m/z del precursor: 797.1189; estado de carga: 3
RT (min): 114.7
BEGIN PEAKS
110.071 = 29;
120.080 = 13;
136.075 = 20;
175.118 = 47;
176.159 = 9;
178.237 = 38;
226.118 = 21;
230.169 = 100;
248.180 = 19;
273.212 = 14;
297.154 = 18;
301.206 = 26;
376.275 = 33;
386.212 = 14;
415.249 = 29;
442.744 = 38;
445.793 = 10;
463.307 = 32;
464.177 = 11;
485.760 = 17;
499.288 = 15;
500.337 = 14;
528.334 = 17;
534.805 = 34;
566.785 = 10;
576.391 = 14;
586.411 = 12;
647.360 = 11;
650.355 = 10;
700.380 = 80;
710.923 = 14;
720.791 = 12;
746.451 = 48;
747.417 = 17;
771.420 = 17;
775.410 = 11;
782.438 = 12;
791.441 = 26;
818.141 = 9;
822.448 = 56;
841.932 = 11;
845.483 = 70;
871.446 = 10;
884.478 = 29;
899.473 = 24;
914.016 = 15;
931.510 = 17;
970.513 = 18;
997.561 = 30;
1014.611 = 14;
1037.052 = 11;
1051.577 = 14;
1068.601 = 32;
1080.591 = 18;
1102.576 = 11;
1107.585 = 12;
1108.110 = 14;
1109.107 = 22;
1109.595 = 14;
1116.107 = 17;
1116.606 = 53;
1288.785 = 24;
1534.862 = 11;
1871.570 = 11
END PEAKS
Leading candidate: [TMT6plex]-ANIGDAQAMGQK[TMT6plex]PITFLR
Probability: 99%
Other possibilities: none
Chemical formula: C100[13C]8H179N27[15N]2O29S
Explained intensity: 45%
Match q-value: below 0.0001
Taxon: Felis catus
Labelled peaks:
120.080 F immonium
175.118 y1
230.169 intact tag
273.212 a1
301.206 b1
415.249 b2
500.337 a3
528.334 b3
700.380 b5
746.451 y6
771.420 b6
791.441 p-NH3+++
822.448 b12++
845.483 y13++
899.473 b7
931.510 y15++
970.513 b8
1051.577 b16++
1108.110 b17++
1288.785 y9

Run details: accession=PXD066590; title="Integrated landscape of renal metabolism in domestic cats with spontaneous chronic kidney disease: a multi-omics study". Sampled organism(s): Felis catus. Recorded for this sample: material: kidney cortex. Digestion: trypsin. The instrument used was Orbitrap Fusion Lumos.